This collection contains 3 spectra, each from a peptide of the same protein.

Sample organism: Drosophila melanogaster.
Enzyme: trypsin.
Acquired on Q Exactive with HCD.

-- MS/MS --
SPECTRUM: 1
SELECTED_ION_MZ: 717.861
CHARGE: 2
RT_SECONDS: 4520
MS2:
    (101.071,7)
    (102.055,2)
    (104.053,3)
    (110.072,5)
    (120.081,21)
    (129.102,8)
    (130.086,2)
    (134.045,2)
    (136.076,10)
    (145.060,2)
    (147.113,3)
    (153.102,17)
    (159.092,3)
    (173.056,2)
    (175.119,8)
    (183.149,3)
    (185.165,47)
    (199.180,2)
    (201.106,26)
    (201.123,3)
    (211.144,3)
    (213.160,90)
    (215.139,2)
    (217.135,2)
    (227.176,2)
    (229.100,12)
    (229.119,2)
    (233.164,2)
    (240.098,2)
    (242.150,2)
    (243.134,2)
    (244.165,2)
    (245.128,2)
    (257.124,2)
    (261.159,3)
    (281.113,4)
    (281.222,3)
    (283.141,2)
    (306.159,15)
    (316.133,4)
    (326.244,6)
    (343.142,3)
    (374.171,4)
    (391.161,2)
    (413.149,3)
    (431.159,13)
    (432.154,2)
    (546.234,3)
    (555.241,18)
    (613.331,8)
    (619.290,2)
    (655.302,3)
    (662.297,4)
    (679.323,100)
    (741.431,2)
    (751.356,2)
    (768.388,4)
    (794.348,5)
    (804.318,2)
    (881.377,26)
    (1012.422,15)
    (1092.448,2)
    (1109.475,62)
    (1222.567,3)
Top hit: VLIPMSDPFEMR
Conf.: 0.99
Identified fragments: 679.323 [y5] | 213.160 [b2] | 1109.475 [y9] | 185.165 [a2] | 881.377 [y7] | 201.106 [PM-28 internal] | 120.081 [imm F] | 555.241 [y9^2] | 306.159 [y2] | 1012.422 [y8] | 431.159 [PMSD internal] | 229.100 [PM internal] | 175.119 [y1] | 326.244 [b3] | 794.348 [y6] | 316.133 [PMS internal] | 662.297 [y5-17] | 374.171 [PFE internal] | 104.053 [imm M] | 1222.567 [y10] | 546.234 [y9-18^2] | 211.144 [IP internal] | 183.149 [IP-28 internal] | 102.055 [imm E] | 199.180 [LI-28 internal] | 245.128 [PF internal] | 227.176 [LI internal] | 1092.448 [y9-17] | 217.135 [PF-28 internal]

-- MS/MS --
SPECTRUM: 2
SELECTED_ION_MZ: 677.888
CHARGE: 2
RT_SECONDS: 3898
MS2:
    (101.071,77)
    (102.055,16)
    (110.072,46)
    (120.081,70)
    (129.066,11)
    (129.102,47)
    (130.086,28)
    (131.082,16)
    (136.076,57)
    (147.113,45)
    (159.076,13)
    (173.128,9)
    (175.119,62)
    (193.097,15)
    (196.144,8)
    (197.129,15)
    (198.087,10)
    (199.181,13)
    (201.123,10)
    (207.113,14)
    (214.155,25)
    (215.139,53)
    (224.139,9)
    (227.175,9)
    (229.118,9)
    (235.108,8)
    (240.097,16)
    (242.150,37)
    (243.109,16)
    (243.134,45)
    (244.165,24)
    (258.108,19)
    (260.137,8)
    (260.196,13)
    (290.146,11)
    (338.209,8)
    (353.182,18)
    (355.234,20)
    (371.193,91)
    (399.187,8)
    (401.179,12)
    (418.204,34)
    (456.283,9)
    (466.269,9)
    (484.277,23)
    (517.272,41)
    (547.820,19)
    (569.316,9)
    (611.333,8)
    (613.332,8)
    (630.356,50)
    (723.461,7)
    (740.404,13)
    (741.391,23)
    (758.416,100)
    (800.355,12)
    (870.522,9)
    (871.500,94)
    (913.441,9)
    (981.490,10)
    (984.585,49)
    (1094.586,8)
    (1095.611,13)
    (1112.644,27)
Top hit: LEQLIQLVQDR
Conf.: 0.99
Identified fragments: 758.416 [y6] | 871.500 [y7] | 371.193 [b3] | 101.071 [imm Q] | 175.119 [y1] | 215.139 [a2] | 630.356 [y5] | 984.585 [y8] | 243.134 [b2] | 517.272 [y4] | 242.150 [QL internal] | 418.204 [y3] | 1112.644 [y9] | 214.155 [QL-28 internal] | 484.277 [b4] | 741.391 [y6-17] | 355.234 [QLI internal] | 547.820 [y9-18^2] | 258.108 [EQ internal] | 353.182 [b3-18] | 102.055 [imm E] | 240.097 [EQ-18 internal] | 740.404 [y6-18] | 199.181 [LI-28 internal] | 1095.611 [y9-17] | 401.179 [y3-17] | 290.146 [y2] | 466.269 [b4-18] | 227.175 [LI internal] | 456.283 [a4] | 613.332 [y5-17]

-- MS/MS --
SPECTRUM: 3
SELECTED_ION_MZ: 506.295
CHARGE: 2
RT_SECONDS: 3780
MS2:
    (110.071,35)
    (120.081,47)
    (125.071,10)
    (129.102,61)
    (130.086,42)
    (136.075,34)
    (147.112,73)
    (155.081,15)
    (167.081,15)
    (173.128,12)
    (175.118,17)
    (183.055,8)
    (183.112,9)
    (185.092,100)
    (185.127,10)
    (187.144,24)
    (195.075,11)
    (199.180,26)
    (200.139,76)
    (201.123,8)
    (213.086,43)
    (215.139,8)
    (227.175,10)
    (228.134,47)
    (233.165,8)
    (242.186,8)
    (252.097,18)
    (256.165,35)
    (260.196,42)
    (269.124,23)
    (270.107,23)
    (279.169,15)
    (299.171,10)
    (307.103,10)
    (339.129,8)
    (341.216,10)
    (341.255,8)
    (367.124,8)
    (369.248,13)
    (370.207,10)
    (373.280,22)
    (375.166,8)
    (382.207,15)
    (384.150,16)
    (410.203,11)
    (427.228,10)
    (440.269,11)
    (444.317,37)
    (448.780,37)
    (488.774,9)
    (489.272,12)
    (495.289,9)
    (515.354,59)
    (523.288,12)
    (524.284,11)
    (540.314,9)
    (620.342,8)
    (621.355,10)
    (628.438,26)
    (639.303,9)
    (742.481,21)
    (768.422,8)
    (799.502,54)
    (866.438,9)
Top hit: DPGNLAALLK
Conf.: 0.99
Identified fragments: 185.092 [a2] | 200.139 [NL-28 internal] | 147.112 [y1] | 129.102 [y1-18] | 515.354 [y5] | 799.502 [y8] | 228.134 [NL internal] | 213.086 [b2] | 130.086 [y1-17] | 260.196 [y2] | 444.317 [y4] | 448.780 [y9^2] | 256.165 [LAA internal] | 628.438 [y6] | 199.180 [LL-28 internal] | 270.107 [b3] | 269.124 [PGN internal] | 373.280 [y3] | 742.481 [y7] | 252.097 [b3-18] | 384.150 [b4] | 155.081 [PG internal] | 382.207 [PGNL internal] | 369.248 [LAAL internal] | 440.269 [y9-17^2] | 195.075 [b2-18] | 524.284 [PGNLAA internal] | 370.207 [NLAA internal] | 299.171 [NLA internal] | 227.175 [LL internal] | 185.127 [LA internal] | 639.303 [b7] | 242.186 [y2-18] | 367.124 [b4-17]

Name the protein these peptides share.
Transient receptor potential cation channel protein painless (pain, Q9W0Y6).

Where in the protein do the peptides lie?
DPGNLAALLK (91-100), VLIPMSDPFEMR (809-820), LEQLIQLVQDR (902-912).

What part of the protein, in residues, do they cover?
33/913 residues (4%).